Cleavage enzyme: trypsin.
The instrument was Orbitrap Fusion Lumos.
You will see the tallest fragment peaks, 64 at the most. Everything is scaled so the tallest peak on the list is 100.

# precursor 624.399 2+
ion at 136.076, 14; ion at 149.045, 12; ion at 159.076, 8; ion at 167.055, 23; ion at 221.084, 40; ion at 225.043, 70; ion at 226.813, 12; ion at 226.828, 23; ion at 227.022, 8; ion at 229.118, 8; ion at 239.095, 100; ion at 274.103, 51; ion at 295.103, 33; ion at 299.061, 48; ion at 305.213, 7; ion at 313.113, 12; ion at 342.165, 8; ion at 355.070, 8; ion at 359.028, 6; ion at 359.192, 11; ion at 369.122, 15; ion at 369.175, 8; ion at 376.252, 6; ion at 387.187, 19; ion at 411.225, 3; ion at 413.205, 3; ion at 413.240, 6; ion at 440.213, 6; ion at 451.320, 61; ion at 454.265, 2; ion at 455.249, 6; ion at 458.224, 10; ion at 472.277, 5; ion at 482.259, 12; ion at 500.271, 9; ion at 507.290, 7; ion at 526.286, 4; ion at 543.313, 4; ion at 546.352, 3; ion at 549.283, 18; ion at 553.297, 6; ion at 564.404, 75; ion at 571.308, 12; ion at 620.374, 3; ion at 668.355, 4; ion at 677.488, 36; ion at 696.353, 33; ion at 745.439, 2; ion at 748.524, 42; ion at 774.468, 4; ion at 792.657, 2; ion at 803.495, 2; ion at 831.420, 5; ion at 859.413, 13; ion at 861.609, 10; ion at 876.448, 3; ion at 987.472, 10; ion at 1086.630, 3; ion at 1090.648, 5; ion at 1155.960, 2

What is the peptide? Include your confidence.
SADLLAILK(tmtpro)
Estimated confidence: 0.99
Other contenders: none in contention

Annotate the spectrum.
b2	159.08
b3	274.10
cleaved tag	305.21
a4	359.19
b4-H2O	369.18
b4	387.19
internal-ADLL	413.24
y1	451.32
a5	472.28
b5-H2O	482.26
b5	500.27
a6	543.31
b6-H2O	553.30
y2	564.40
b6	571.31
y3	677.49
y4	748.52
y5	861.61

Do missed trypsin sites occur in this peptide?
No site was missed.